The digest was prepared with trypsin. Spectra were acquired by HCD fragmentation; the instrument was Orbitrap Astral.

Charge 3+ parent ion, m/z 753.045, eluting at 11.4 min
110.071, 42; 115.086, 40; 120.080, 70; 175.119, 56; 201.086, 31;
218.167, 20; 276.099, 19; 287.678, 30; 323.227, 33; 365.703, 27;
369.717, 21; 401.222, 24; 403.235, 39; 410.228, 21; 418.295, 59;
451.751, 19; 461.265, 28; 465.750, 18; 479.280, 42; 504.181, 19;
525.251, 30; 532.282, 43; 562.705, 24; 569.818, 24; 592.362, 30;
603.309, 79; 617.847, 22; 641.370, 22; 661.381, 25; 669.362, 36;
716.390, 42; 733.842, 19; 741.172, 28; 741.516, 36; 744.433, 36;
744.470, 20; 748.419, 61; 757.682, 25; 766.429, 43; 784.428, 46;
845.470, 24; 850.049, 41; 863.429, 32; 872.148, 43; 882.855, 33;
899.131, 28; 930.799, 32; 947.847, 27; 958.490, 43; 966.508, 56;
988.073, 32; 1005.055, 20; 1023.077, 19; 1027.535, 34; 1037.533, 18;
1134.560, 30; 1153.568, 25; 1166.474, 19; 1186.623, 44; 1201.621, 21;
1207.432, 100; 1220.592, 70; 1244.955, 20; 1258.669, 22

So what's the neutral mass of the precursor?
Neutral mass = 3 × (m/z − 1.00728) = 2256.113 Da.

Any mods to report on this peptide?
Modified: yes (a TMTpro tag on the N-terminus and deamidation on Q7).

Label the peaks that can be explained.
- y1 +R, 175.12
- y3 +LD, 403.24
- y4 +E, 532.28
- y5 +A, 603.31
- y6 +L, 716.39
- y8 +NQ, 958.49
- y10 +DF, 1220.59
- b2 +[TMTpro]-SS, 479.28
- b3 +L, 592.36
- b5 +SS, 766.43
- b7 +AQ[Deamidated], 966.51
- b8 +A, 1037.53
- b2-H2O, 461.27
- b4-H2O, 661.38
- b5-H2O, 748.42
- b9-H2O, 1134.56
- imm F, 120.08

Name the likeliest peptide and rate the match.
[TMTpro]-SSLSSAQ[Deamidated]ADFNQLAELDR (0.98)

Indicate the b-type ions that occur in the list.
b2, b3, b5, b7 and b8.

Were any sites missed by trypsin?
No missed sites.

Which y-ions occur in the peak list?
y1, y3, y4, y5, y6, y8 and y10.

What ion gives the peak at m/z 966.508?
Ion b7 is the peak at m/z 966.508: the first 7 residues (SSLSSAQ), charge 1+.